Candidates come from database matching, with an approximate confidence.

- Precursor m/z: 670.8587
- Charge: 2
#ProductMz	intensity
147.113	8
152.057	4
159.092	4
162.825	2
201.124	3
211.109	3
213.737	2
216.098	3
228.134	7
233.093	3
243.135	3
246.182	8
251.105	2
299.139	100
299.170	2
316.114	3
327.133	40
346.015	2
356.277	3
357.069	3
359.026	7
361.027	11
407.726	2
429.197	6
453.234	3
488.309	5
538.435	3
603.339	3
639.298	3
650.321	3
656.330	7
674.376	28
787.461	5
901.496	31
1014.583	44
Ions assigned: 299.14 a2 | 1014.58 y9 | 327.13 b2 | 901.50 y8 | 674.38 y6 | 147.11 y1 | 246.18 y2 | 228.13 int LN | 429.20 int LADQ(deam) | 488.31 y4 | 787.46 y7 | 603.34 y5 | 650.32 b5-NH3 | 316.11 int ADQ(deam) | 243.14 int Q(deam)L | 299.17 int NLA
Best candidate: YYLNLADQ(deam)LVK, probability 0.98
Formula: C63H97N13O19
Calculated mass: 1339.7024 Da
Intensity explained: 81%
Cleavages seen: 8 of 10
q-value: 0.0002
Source protein: Pyruvate carboxylase 1 (pyc-1, O17732)
Protein positions: 718-728
Measured neutral mass: 1339.703 Da
Stretches of unproven order: Q8-L9

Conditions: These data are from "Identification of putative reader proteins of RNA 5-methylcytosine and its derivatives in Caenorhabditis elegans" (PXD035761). In terms of species, the sample is from Caenorhabditis elegans. The sample: material: whole worm lysate, RNA bait pulldown; time: gravid adult; medium: NGM plates with E. coli HB101. Proteins were cut into peptides with trypsin. Run on Q Exactive. Fragment peaks have been charge-reduced to 1+ wherever their charge could be determined.